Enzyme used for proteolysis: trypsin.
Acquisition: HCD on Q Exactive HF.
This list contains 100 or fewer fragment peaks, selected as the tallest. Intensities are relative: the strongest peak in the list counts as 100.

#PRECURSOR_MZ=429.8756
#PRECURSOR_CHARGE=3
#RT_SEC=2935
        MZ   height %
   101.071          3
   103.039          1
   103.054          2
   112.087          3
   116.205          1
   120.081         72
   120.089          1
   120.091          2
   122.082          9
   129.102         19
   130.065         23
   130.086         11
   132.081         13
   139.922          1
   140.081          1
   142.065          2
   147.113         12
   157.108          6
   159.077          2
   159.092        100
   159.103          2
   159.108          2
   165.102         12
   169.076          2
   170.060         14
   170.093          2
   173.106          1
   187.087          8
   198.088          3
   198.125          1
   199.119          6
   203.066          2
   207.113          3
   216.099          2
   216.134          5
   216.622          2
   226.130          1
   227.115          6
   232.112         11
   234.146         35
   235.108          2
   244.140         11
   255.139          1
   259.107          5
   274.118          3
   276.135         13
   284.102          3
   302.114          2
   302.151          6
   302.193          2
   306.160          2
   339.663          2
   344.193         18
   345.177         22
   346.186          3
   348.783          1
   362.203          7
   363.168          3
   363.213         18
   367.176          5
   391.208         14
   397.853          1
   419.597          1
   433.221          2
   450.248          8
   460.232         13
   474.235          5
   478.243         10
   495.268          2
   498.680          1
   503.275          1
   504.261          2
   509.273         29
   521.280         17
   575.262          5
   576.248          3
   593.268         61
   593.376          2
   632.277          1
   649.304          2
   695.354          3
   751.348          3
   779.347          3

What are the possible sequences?
RSFSDWFQSK, probability 0.99

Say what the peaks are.
* 101.07 = imm(Q)
* 112.09 = imm(R-NH3)
* 120.08 = imm(F)
* 129.10 = y1-H2O
* 130.09 = y1-NH3
* 147.11 = y1
* 159.09 = imm(W)
* 198.09 = QS-H2O internal
* 203.07 = SD internal
* 207.11 = SF-CO internal
* 216.10 = QS internal
* 216.13 = y2-H2O
* 226.13 = b2-H2O
* 227.12 = b2-NH3
* 234.15 = y2
* 235.11 = SF internal
* 244.14 = b2
* 255.14 = y4²⁺
* 274.12 = DW-CO internal
* 276.14 = FQ internal
* 302.11 = DW internal
* 339.66 = y5-NH3²⁺
* 344.19 = y3-H2O
* 345.18 = y3-NH3
* 362.20 = y3
* 363.17 = FQS internal
* 363.21 = a3
* 391.21 = b3
* 450.25 = a4
* 460.23 = b4-H2O
* 478.24 = b4
* 509.27 = y4
* 575.26 = b5-H2O
* 576.25 = b5-NH3
* 593.27 = b5
* 695.35 = y5
* 751.35 = a6
* 779.35 = b6

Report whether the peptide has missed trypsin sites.
1 missed, following R1.

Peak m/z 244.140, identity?
Ion b2 is the peak at m/z 244.140: the first 2 residues (RS), charge 1+.